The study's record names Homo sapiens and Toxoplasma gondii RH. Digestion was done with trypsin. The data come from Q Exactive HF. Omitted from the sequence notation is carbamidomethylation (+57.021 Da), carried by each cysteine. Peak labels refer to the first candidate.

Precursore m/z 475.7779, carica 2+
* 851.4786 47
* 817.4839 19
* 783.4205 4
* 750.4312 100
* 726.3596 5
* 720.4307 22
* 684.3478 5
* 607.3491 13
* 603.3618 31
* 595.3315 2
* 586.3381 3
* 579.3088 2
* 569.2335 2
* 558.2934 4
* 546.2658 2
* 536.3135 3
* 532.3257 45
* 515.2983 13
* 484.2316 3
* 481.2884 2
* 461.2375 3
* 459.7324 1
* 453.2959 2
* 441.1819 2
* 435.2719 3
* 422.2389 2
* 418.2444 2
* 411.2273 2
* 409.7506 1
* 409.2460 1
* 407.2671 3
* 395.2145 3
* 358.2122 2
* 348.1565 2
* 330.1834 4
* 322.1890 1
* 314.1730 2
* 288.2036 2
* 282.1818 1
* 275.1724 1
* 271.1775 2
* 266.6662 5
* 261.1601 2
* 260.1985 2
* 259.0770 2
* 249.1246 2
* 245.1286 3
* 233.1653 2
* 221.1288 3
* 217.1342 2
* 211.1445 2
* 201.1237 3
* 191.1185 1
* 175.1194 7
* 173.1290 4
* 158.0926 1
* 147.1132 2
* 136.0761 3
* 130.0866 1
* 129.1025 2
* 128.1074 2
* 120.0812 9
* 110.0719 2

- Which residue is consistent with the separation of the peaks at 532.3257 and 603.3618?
  The gap equals 71.0361 and corresponds to alanine (A), which has a residue mass of 71.0371.

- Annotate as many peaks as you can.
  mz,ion
120.0812,F immonium
158.0926,y1-NH3+
173.1290,a2+
175.1194,y1+
201.1237,b2+
217.1342,internal PF-CO
221.1288,internal TF-CO
233.1653,internal FL-CO
245.1286,internal PF
249.1246,internal TF
261.1601,internal FL
266.6662,y4++
271.1775,y2-NH3+
288.2036,y2+
330.1834,b3-H2O+
358.2122,internal PFL
418.2444,y3-NH3+
435.2719,y3+
515.2983,y4-NH3+
532.3257,y4+
586.3381,y5-NH3+
603.3618,y5+
750.4312,y6+
851.4786,y7+

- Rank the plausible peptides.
  1) VTFAPFLR 0.99

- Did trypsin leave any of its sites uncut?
  Zero.

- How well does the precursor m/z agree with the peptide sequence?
  The error is +2.8 ppm relative to the theoretical m/z of 475.7765.

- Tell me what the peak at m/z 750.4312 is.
  At m/z 750.4312 the ion is y6+, which denotes the last 6 residues (FAPFLR), charge 1+.